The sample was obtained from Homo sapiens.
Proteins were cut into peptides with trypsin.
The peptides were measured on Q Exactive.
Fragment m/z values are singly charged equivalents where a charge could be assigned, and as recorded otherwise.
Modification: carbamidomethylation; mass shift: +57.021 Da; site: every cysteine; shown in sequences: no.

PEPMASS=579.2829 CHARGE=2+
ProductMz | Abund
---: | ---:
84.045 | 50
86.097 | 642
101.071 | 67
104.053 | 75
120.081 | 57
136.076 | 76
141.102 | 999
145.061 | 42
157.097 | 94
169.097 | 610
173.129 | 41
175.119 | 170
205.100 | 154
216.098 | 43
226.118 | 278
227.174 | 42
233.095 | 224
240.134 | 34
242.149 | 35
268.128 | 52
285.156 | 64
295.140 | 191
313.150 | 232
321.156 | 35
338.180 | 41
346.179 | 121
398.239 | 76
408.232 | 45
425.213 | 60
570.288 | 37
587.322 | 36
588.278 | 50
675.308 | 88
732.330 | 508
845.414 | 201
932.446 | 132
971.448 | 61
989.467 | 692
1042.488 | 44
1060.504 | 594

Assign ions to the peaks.
175.12 y(1) +R
338.18 y(2) +Y
425.21 y(3) +S
588.28 y(4) +Y
675.31 y(5) +S
732.33 y(6) +G
845.41 y(7) +L
932.45 y(8) +S
989.47 y(9) +G
1060.50 y(10) +A
169.10 b(2) +PA
226.12 b(3) +G
313.15 b(4) +S
570.29 b(7) +LGS
321.16 y(2)-NH3
971.45 y(9)-H2O
1042.49 y(10)-H2O
295.14 b(4)-H2O
141.10 a(2)
285.16 a(4)
145.06 internal GS
216.10 internal AGS
86.10 imm L/I
136.08 imm Y

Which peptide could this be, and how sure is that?
PAGSLGSYSYR
How sure: 0.99

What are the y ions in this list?
y1, y2, y3, y4, y5, y6, y7, y8, y9 and y10.

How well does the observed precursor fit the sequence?
The theoretical m/z is 579.2829, which gives an error of 0.0 ppm.

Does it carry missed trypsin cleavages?
None present.